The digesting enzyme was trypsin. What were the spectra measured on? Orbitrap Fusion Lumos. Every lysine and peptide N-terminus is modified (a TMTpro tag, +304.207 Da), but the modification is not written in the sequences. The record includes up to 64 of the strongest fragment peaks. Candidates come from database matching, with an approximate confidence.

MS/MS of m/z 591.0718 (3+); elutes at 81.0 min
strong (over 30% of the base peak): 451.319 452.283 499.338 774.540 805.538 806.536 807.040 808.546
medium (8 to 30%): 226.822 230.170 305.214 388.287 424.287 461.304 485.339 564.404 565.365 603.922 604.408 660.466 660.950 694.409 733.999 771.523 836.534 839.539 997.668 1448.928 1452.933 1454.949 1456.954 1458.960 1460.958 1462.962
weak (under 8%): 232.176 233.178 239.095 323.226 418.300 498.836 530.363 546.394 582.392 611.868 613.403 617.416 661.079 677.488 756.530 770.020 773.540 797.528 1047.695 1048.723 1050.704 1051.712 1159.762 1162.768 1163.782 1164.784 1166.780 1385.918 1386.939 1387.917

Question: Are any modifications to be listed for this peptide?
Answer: None to report.

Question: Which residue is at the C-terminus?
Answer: K, lysine.

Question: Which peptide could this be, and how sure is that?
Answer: FLKPLLK
How sure: 0.99

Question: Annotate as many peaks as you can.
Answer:
| m/z | ion |
|---|---|
| 305.214 | cleaved tag |
| 424.287 | a1 |
| 451.319 | y1 |
| 452.283 | b1 |
| 499.338 | b3 2+ |
| 546.394 | y2-H2O |
| 564.404 | y2 |
| 565.365 | b2 |
| 603.922 | y5 2+ |
| 604.408 | b5 2+ |
| 660.466 | y6 2+ |
| 660.950 | b6 2+ |
| 677.488 | y3 |
| 756.530 | y4-H2O |
| 774.540 | y4 |
| 997.668 | b3 |

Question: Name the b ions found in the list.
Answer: b1, b2, b3, b5 and b6.

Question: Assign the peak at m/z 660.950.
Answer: For m/z 660.950, the assignment is b6 2+: the first 6 residues (FLKPLL), charge 2+.